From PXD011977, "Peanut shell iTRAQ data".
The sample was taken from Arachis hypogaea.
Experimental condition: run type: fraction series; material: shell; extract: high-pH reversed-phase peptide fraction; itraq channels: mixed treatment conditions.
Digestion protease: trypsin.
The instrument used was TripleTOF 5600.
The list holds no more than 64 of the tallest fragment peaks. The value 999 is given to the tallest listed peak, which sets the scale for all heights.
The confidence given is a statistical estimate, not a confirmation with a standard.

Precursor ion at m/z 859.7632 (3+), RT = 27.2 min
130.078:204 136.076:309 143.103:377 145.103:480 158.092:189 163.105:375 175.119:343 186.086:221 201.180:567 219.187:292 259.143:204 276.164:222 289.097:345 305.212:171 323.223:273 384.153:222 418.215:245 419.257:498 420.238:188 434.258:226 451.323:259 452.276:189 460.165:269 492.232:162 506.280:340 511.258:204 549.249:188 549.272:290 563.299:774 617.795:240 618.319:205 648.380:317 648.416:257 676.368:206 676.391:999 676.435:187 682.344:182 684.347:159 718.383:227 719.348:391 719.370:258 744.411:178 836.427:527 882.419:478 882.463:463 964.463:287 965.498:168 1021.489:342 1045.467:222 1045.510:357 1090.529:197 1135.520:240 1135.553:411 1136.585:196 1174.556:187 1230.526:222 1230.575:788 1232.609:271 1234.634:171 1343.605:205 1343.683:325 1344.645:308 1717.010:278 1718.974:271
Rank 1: [iTRAQ8plex]-NSGIC[Carbamidomethyl]QGNVLGQYYGIGSETR - confident, 99%
Chemical formula: C102[13C]7H173N32[15N]O37S
Mass error: +3.2 ppm
Backbone bonds with an ion: 16 of 20
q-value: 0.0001
Neutral mass: 2576.268 Da
Ions assigned:
130.078 204 ?
136.076 309 immonium Y
143.103 377 ?
145.103 480 ?
158.092 189 y1-NH3
163.105 375 ?
175.119 343 y1
186.086 221 int QG
201.180 567 ?
219.187 292 ?
259.143 204 y2-NH3
276.164 222 y2
289.097 345 int C[Carbamidomethyl]Q
305.212 171 cleaved tag
323.223 273 ?
384.153 222 int YYG
418.215 245 ?
419.257 498 b1
420.238 188 ?
434.258 226 ?
451.323 259 ?
452.276 189 ?
460.165 269 ?
492.232 162 y4
506.280 340 b2
511.258 204 ?
549.249 188 ?
549.272 290 y5
563.299 774 b3
617.795 240 ?
618.319 205 ?
648.380 317 ?
648.416 257 ?
676.368 206 ?
676.391 999 b4
676.435 187 ?
682.344 182 ?
684.347 159 ?
718.383 227 ?
719.348 391 ?
719.370 258 y7
744.411 178 ?
836.427 527 b5
882.419 478 y8
882.463 463 ?
964.463 287 ?
965.498 168 ?
1021.489 342 b7
1045.467 222 ?
1045.510 357 y9
1090.529 197 ?
1135.520 240 ?
1135.553 411 b8
1136.585 196 ?
1174.556 187 ?
1230.526 222 ?
1230.575 788 y11
1232.609 271 ?
1234.634 171 b9
1343.605 205 ?
1343.683 325 y12
1344.645 308 ?
1717.010 278 ?
1718.974 271 ?